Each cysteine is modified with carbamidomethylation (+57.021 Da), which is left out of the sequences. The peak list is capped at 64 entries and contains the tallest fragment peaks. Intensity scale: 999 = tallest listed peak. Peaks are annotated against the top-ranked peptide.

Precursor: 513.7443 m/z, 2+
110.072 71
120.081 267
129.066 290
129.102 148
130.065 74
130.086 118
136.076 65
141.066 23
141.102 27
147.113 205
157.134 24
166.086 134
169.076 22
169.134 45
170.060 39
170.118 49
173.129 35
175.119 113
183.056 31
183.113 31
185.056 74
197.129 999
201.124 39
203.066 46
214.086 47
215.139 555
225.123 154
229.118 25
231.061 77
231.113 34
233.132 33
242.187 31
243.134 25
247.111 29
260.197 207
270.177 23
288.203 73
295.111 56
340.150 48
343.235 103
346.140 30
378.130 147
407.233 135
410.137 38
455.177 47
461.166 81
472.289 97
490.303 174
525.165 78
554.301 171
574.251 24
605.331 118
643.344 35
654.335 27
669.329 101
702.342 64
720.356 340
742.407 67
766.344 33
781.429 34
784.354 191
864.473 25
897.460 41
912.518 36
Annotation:
m/z 147.11: y(1) +K
m/z 260.20: y(2) +L
m/z 407.23: y(3) +M(ox)
m/z 554.30: y(4) +F
m/z 669.33: y(5) +D
m/z 784.35: y(6) +D
m/z 243.13: b(2) +EI
m/z 129.10: y(1)-18
m/z 130.09: y(1)-17
m/z 242.19: y(2)-18
m/z 343.24: y(3)-64
m/z 490.30: y(4)-64
m/z 605.33: y(5)-64
m/z 720.36: y(6)-64
m/z 766.34: y(6)-18
m/z 225.12: b(2)-18
m/z 340.15: b(3)-18
m/z 455.18: b(4)-18
m/z 215.14: a(2)
m/z 378.13: internal DDF
m/z 410.14: internal DFM(ox)
m/z 525.17: internal DDFM(ox)
m/z 120.08: F immonium
Shortlist:
  EIDDFM(ox)LK | almost certain
Modifications: oxidation on M6
Calculated mass: 1025.4739 Da
Share of listed intensity explained: 52%

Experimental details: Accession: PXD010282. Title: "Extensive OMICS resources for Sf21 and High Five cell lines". The study's record names Spodoptera frugiperda and Trichoplusia ni. Conditions of this sample: strain: Sf21; material: cells; extract: tryptic peptides, high pH reversed-phase prefractionated; method: MaxQuant Andromeda peak list, HCD FTMS. Enzymatic digestion was performed using trypsin. Fragment peaks have been charge-reduced to 1+ wherever their charge could be determined.